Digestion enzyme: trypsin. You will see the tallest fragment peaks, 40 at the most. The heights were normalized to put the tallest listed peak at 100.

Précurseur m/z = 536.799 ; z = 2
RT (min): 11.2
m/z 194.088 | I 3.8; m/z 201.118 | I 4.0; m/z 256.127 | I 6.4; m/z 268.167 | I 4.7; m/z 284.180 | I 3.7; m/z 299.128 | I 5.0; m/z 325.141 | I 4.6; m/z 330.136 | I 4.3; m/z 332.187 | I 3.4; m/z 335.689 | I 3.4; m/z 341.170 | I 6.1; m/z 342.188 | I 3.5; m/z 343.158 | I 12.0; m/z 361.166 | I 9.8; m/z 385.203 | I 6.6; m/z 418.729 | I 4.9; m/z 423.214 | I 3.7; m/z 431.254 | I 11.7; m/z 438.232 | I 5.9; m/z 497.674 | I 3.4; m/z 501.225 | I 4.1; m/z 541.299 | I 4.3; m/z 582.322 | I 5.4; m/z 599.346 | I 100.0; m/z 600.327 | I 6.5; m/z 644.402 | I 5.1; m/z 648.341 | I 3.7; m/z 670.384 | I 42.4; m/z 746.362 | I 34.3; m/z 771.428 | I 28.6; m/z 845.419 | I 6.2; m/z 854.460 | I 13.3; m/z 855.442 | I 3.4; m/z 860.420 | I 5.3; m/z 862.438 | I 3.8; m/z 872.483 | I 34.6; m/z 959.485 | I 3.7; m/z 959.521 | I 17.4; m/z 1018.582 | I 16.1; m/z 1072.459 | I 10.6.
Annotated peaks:
b2+ 201.118
y3+ 332.187
y7++ 335.689
internal-STTA 361.166
b4-H2O+ 385.203
y4+ 431.254
y6-NH3+ 582.322
y6+ 599.346
y7+ 670.384
y8+ 771.428
y9-H2O+ 854.460
b9+ 855.442
y9+ 872.483
y10+ 959.521
Candidate: LSTTAPAVNKA
Confidence: 99%
PTMs: none
Monoisotopic mass: 1071.5924 Da
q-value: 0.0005
Stretches of unproven order: P6-A7, K10-A11